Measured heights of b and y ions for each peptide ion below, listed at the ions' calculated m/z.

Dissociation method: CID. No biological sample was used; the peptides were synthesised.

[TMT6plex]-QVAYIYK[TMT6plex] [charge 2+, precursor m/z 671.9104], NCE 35
358.229 (98.00) <b1>
376.276 (48.00) <y1>
457.297 (75.00) <b2>
528.334 (75.98) <b3>
539.339 (95.02) <y2>
652.423 (54.98) <y3>
691.398 (62.99) <b4>
804.482 (58.01) <b5>
815.486 (73.00) <y4>
886.524 (100.00) <y5>
967.545 (23.00) <b6>
985.592 (79.98) <y6>

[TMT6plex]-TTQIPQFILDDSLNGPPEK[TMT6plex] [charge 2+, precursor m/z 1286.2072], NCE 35
376.276 (11.00) <y1>
432.266 (3.00) <b2>
505.318 (3.00) <y2>
560.324 (68.02) <b3>
602.371 (11.00) <y3>
673.408 (83.98) <b4>
699.424 (37.01) <y4>
756.445 (100.00) <y5>
770.461 (2.00) <b5>
837.451 (1.00) <y13++>
870.488 (20.00) <y6>
898.520 (16.00) <b6>
950.007 (2.00) <y15++>
983.572 (5.00) <y7>
1006.549 (4.00) <y16++>
1045.588 (11.00) <b7>
1070.604 (68.02) <y8>
1121.102 (2.00) <y18++>
1158.672 (29.00) <b8>
1185.631 (40.99) <y9>
1271.756 (25.00) <b9>
1300.658 (8.00) <y10>
1386.783 (49.00) <b10>
1413.742 (27.00) <y11>
1501.810 (50.00) <b11>
1526.826 (14.00) <y12>
1588.842 (5.00) <b12>
1673.895 (4.00) <y13>
1701.926 (13.00) <b13>
1815.969 (18.01) <b14>
1872.990 (12.00) <b15>
1899.006 (74.02) <y15>
1970.043 (2.00) <b16>

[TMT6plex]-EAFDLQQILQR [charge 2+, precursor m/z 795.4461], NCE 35
303.178 (2.00) <y2>
359.213 (15.00) <b1>
416.262 (4.00) <y3>
430.250 (11.00) <b2>
529.346 (5.00) <y4>
577.318 (11.00) <b3>
657.404 (7.00) <y5>
692.345 (100.00) <b4>
785.463 (6.00) <y6>
805.429 (8.00) <b5>
898.547 (81.98) <y7>
933.488 (11.00) <b6>
1013.574 (14.00) <y8>
1061.547 (15.00) <b7>
1160.642 (16.00) <y9>
1174.631 (13.00) <b8>
1231.679 (21.00) <y10>
1287.715 (9.00) <b9>
1415.773 (8.00) <b10>

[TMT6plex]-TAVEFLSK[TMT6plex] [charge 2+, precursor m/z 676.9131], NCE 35
331.218 (37.99) <b1>
376.276 (31.01) <y1>
402.255 (60.99) <b2>
463.308 (81.98) <y2>
501.323 (70.02) <b3>
576.392 (45.00) <y3>
630.366 (96.00) <b4>
723.460 (100.00) <y4>
777.434 (58.01) <b5>
852.503 (97.02) <y5>
890.518 (54.00) <b6>
951.571 (64.99) <y6>
977.551 (28.00) <b7>
1022.608 (60.99) <y7>

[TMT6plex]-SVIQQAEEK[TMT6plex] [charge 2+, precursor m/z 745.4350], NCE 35
317.202 (54.00) <b1>
376.276 (66.02) <y1>
416.271 (97.02) <b2>
417.232 (11.00) <y5++>
505.318 (79.98) <y2>
529.355 (100.00) <b3>
634.361 (54.98) <y3>
657.413 (87.01) <b4>
705.398 (91.02) <y4>
785.472 (62.01) <b5>
833.457 (58.01) <y5>
856.509 (40.99) <b6>
961.515 (81.01) <y6>
985.552 (66.99) <b7>
1074.599 (89.01) <y7>
1114.594 (56.01) <b8>
1173.668 (32.01) <y8>

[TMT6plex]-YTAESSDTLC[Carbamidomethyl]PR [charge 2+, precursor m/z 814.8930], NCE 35
272.172 (3.00) <y2>
393.234 (14.00) <b1>
432.202 (4.00) <y3>
494.281 (10.00) <b2>
545.286 (5.00) <y4>
565.318 (9.00) <b3>
646.334 (100.00) <y5>
694.361 (25.00) <b4>
761.361 (6.00) <y6>
781.393 (10.00) <b5>
848.393 (6.00) <y7>
868.425 (3.00) <b6>
935.425 (26.00) <y8>
983.452 (81.98) <b7>
1064.468 (10.00) <y9>
1084.500 (8.00) <b8>
1135.505 (14.00) <y10>
1197.584 (9.00) <b9>
1236.552 (28.00) <y11>
1357.614 (11.00) <b10>
1454.667 (3.00) <b11>

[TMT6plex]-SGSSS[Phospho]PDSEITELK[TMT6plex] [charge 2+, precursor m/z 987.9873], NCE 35
317.202 (1.00) <b1>
374.224 (4.00) <b2>
376.276 (17.00) <y1>
461.256 (7.00) <b3>
489.360 (17.00) <y2>
548.288 (6.00) <b4>
618.402 (23.00) <y3>
714.347 (1.00) <y10++>
715.286 (3.00) <b5>
719.450 (15.00) <y4>
757.863 (1.00) <y11++>
801.379 (4.00) <y12++>
812.339 (4.00) <b6>
829.890 (20.00) <y13++>
832.534 (16.00) <y5>
927.366 (32.01) <b7>
961.577 (12.00) <y6>
1014.398 (1.00) <b8>
1048.609 (68.02) <y7>
1143.440 (2.00) <b9>
1163.636 (2.00) <y8>
1256.525 (5.00) <b10>
1260.688 (100.00) <y9>
1427.687 (1.00) <y10>
1486.615 (4.00) <b12>
1514.719 (2.00) <y11>
1599.699 (6.00) <b13>
1601.751 (2.00) <y12>
1658.772 (1.00) <y13>

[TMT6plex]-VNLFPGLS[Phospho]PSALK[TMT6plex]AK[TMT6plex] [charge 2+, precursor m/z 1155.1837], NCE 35
376.276 (13.00) <y1>
443.282 (13.00) <b2>
447.313 (3.00) <y2>
556.366 (27.00) <b3>
586.892 (4.00) <y7++>
670.391 (2.00) <y8++>
703.434 (100.00) <b4>
726.933 (3.00) <y9++>
755.444 (12.00) <y10++>
800.487 (7.00) <b5>
804.571 (18.99) <y3>
857.508 (6.00) <b6>
877.505 (3.00) <y12++>
917.655 (12.00) <y4>
932.031 (9.00) <b13++>
934.047 (8.00) <y13++>
967.549 (21.00) <b14++>
970.592 (22.00) <b7>
988.692 (13.00) <y5>
991.068 (9.00) <y14++>
1075.724 (13.00) <y6>
1137.591 (49.00) <b8>
1172.777 (89.01) <y7>
1234.643 (2.00) <b9>
1321.675 (4.00) <b10>
1339.775 (9.00) <y8>
1392.713 (4.00) <b11>
1452.859 (8.00) <y9>
1505.797 (5.00) <b12>
1509.881 (37.99) <y10>
1606.933 (37.99) <y11>
1754.002 (3.00) <y12>
1863.055 (2.00) <b13>
1867.086 (2.00) <y13>
1934.092 (4.00) <b14>
1981.129 (1.00) <y14>

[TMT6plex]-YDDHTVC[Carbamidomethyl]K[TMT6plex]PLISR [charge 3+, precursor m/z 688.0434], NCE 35
262.151 (1.00) <y2>
380.677 (2.00) <b4++>
393.234 (3.00) <b1>
431.201 (4.00) <b5++>
471.819 (3.00) <y6++>
488.319 (2.00) <y4>
508.260 (18.99) <b2>
551.834 (8.00) <y7++>
560.750 (2.00) <b7++>
585.372 (13.00) <y5>
601.368 (8.00) <y8++>
623.287 (68.02) <b3>
651.892 (13.00) <y9++>
720.421 (100.00) <y10++>
739.379 (13.00) <b8++>
760.346 (6.00) <b4>
777.935 (23.00) <y11++>
787.906 (5.00) <b9++>
835.448 (7.00) <y12++>
844.448 (5.00) <b10++>
861.394 (2.00) <b5>
900.990 (6.00) <b11++>
942.630 (4.00) <y6>
944.506 (18.01) <b12++>
960.462 (2.00) <b6>
1102.660 (5.00) <y7>
1201.729 (3.00) <y8>
1302.776 (1.00) <y9>

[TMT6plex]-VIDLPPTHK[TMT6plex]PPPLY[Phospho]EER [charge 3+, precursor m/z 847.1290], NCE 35
304.162 (6.00) <y2>
329.239 (7.00) <b1>
433.204 (3.00) <y3>
442.323 (5.00) <b2>
443.689 (1.00) <y6++>
492.215 (2.00) <y7++>
540.742 (4.00) <y8++>
551.827 (2.00) <b8++>
557.350 (68.02) <b3>
670.434 (32.01) <b4>
676.234 (2.00) <y4>
719.371 (14.00) <y9++>
730.456 (96.00) <b9++>
767.486 (6.00) <b5>
778.982 (6.00) <b10++>
787.900 (7.00) <y10++>
789.318 (8.00) <y5>
827.508 (8.00) <b11++>
838.424 (10.00) <y11++>
864.539 (2.00) <b6>
876.035 (3.00) <b12++>
886.371 (23.00) <y6>
932.577 (4.00) <b13++>
935.477 (22.00) <y13++>
965.587 (5.00) <b7>
983.423 (23.00) <y7>
992.019 (52.98) <y14++>
1049.532 (3.00) <y15++>
1054.092 (3.00) <b14++>
1080.476 (100.00) <y8>
1102.646 (5.00) <b8>
1106.074 (12.00) <y16++>
1118.613 (13.00) <b15++>
1183.134 (5.00) <b16++>
1437.734 (2.00) <y9>
1459.904 (3.00) <b9>

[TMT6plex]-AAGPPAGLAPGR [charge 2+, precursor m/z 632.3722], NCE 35
232.140 (1.00) <y2>
285.672 (1.00) <y6++>
301.207 (54.98) <b1>
329.193 (31.01) <y3>
372.244 (56.01) <b2>
400.230 (11.00) <y4>
418.243 (8.00) <y9++>
429.266 (64.01) <b3>
513.314 (4.00) <y5>
526.319 (6.00) <b4>
570.336 (13.00) <y6>
641.373 (4.00) <y7>
694.409 (15.00) <b6>
738.426 (17.00) <y8>
751.430 (35.01) <b7>
835.478 (81.98) <y9>
864.514 (47.00) <b8>
892.500 (91.02) <y10>
935.551 (100.00) <b9>
963.537 (85.99) <y11>
1089.625 (11.00) <b11>